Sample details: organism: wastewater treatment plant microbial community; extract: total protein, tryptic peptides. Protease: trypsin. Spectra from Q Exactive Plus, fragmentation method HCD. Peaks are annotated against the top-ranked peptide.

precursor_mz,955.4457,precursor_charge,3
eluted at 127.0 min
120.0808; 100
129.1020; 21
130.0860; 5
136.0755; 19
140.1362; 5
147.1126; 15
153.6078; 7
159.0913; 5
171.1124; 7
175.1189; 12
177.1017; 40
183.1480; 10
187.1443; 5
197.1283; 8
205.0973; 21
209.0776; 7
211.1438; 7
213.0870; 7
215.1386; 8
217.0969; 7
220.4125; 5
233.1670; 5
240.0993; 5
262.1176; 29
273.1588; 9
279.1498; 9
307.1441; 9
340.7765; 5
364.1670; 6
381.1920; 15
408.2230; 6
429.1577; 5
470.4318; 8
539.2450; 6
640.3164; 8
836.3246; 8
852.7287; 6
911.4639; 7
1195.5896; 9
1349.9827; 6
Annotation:
120.0808	imm. F
129.1020	y1-H2O
130.0860	y1-NH3
147.1126	y1
177.1017	a2
187.1443	int(IT-CO)
197.1283	int(IT-H2O)
205.0973	b2
213.0870	int(PD)
215.1386	int(IT)
262.1176	b3
408.2230	y4
429.1577	int(TPDD)
640.3164	y6
911.4639	y9
1195.5896	y11
Call: GFGFITPDDGSEDLFAHFSAITMGGFK
Confidence in the match: 0.90
Theoretical neutral mass: 2863.3163 Da
Mass error: -0.4 ppm
Neutral mass: 2863.315 Da